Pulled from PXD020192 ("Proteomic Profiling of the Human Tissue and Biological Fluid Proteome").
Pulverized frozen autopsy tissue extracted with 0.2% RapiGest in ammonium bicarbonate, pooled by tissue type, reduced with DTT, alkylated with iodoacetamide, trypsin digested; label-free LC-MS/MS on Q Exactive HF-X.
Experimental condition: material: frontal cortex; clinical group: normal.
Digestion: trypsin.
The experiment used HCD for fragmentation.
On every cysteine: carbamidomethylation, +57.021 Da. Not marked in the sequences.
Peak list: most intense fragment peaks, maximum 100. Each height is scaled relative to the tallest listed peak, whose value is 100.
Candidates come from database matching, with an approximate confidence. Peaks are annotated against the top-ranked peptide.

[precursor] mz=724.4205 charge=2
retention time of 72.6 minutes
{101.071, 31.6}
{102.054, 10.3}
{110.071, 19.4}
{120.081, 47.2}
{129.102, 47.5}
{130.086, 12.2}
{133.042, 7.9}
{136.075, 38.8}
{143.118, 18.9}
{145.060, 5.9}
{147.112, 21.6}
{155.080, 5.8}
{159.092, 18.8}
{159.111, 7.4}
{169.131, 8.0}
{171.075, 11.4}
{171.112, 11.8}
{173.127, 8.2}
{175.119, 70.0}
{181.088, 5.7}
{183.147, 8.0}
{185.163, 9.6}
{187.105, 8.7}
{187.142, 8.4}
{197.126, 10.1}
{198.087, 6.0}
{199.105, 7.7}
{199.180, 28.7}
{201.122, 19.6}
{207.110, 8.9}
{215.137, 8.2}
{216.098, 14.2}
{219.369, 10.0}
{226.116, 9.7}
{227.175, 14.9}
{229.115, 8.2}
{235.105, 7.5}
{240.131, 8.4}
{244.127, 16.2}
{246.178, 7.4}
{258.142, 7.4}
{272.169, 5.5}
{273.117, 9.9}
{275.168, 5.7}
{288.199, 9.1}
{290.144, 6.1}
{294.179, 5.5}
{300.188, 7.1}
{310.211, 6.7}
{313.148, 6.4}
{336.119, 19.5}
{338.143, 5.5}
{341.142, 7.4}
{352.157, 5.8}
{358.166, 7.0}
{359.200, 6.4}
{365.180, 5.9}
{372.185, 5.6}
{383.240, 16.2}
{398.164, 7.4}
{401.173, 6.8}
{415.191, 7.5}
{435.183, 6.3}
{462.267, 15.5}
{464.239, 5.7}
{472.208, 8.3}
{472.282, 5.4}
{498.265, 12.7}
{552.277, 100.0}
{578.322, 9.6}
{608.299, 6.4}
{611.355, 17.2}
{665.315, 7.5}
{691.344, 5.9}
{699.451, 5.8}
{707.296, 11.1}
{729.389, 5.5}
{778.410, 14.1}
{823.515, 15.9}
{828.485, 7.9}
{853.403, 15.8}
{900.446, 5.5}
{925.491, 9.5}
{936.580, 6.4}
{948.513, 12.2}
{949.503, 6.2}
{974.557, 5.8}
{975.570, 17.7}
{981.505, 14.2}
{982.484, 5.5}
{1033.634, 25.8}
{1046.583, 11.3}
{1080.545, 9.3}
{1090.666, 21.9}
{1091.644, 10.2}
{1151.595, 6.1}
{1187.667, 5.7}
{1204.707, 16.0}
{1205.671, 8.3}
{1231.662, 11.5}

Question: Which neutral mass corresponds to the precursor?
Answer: 1446.826 Da = 2 × (m/z − 1.00728).

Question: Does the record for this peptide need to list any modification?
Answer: No, there is none to report.

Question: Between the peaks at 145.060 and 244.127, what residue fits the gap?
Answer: The two peaks differ by 99.067; this matches valine (V), residue mass 99.068.

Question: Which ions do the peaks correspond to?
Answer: y1 +K 147.112, y2 +V 246.178, y3 +H 383.240, y4 +D 498.265, y5 +L 611.355, y7 +VI 823.515, y8 +L 936.580, y9 +P 1033.634, y10 +G 1090.666, y11 +N 1204.707, b2 +SG 145.060, b3 +V 244.127, b4 +N 358.166, b5 +G 415.191, y1-18 129.102, y1-17 130.086, y11-17 1187.667, b3-18 226.116, b4-17 341.142, b5-17 398.164, b7-17 608.299, internal-PLV 310.211, internal-DHV 352.157, imm. H 110.071

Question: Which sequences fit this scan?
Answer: SGVNGPLVILDHVK (99%)